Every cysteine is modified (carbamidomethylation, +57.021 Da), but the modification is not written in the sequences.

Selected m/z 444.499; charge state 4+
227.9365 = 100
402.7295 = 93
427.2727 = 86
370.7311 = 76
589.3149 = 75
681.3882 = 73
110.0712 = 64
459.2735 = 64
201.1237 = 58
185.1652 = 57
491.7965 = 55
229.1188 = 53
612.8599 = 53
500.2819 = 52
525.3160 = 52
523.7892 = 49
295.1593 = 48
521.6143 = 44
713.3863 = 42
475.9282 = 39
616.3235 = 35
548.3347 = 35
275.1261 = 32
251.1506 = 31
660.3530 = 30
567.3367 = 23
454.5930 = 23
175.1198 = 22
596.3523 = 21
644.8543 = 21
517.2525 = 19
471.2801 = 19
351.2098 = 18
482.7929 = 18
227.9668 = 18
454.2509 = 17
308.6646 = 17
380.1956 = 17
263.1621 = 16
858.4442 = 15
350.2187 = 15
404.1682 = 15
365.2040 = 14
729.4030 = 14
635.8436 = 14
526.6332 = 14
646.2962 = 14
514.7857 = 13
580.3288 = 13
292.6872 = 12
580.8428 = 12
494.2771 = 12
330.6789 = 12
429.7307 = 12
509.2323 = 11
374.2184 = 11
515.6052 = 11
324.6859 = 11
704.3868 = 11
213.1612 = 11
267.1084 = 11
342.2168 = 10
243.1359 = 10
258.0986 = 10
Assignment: VLHHELELGVIM[Oxidation]GRR
Match confidence: almost certain, 99%
Other contenders: none
PTMs: oxidation on M12; Elemental formula: C77H131N25O21S; Monoisotopic mass: 1773.9672 Da; Intensity explained: 59%; Backbone bonds with an ion: 10 of 14; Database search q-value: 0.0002; Protein match: Oxaloacetate tautomerase FAHD1, mitochondrial (Fahd1, G5BY62); Position in protein: 64-78; Taxon: Heterocephalus glaber
Explained peaks: 110.0712 imm. H, 175.1198 y1, 185.1652 a2, 213.1612 b2, 292.6872 y5-CH4SO^2+, 308.6646 b5^2+, 324.6859 y5^2+, 350.2187 b3, 365.2040 b6^2+, 370.7311 y7-CH4SO^2+, 374.2184 y6^2+, 380.1956 int HEL, 402.7295 y7^2+, 404.1682 int HHE, 427.2727 y8-CH4SO^2+, 429.7307 b7^2+, 459.2735 y8^2+, 471.2801 y4-CH4SO, 475.9282 y12^3+, 491.7965 y9-CH4SO^2+, 514.7857 b9^2+, 517.2525 int LHHE, 521.6143 y13^3+, 523.7892 y9^2+, 548.3347 y10-CH4SO^2+, 580.3288 y10^2+, 612.8599 y11-CH4SO^2+, 616.3235 b5, 635.8436 y11-H2O^2+, 644.8543 y11^2+, 681.3882 y12-CH4SO^2+, 704.3868 y12-H2O^2+, 713.3863 y12^2+, 729.4030 b6, 858.4442 b7

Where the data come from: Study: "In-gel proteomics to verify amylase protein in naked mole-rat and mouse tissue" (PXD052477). The study covers Mus musculus and Heterocephalus glaber. Sample conditions: extract: in-gel tryptic digest. Digestion was done with trypsin. Tandem mass spectra were obtained on Orbitrap Exploris 480 by means of HCD fragmentation.